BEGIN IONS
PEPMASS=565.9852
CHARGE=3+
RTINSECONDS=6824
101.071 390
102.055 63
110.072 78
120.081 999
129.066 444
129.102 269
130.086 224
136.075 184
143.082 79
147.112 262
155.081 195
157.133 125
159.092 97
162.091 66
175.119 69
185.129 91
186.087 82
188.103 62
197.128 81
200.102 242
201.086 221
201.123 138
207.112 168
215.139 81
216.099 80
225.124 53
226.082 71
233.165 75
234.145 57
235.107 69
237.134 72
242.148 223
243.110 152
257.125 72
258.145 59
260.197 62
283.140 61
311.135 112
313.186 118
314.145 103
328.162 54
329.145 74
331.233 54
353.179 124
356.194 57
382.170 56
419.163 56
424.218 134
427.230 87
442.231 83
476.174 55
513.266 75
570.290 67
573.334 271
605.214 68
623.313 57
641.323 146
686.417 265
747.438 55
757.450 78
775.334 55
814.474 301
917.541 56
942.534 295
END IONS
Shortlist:
1. GAAELQAIGAGALNQAIK, confident, 99%
Modifications: none
Calculated mass: 1694.9315 Da
Precursor error: +1.3 ppm
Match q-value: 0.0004
Ion assignments: 101.071 (a2); 102.055 (imm E); 129.066 (b2); 129.102 (y1-H2O); 130.086 (y1-NH3); 143.082 (internal AA); 147.112 (y1); 157.133 (internal AI-CO); 185.129 (internal AI); 186.087 (internal GAG); 200.102 (b3); 201.086 (internal AE); 242.148 (internal LQ); 243.110 (internal NQ); 257.125 (internal GAGA); 260.197 (y2); 311.135 (b4-H2O); 313.186 (internal LQA); 314.145 (internal NQA); 329.145 (b4); 331.233 (y3); 356.194 (internal LNQ); 424.218 (b5-H2O); 427.230 (internal ALNQ); 442.231 (b5); 570.290 (b6); 573.334 (y5); 623.313 (b7-H2O); 641.323 (b7); 686.417 (y6); 757.450 (y7); 814.474 (y8); 942.534 (y10)

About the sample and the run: The peptides result from digestion with trypsin. How were the spectra acquired? On Q Exactive, using HCD.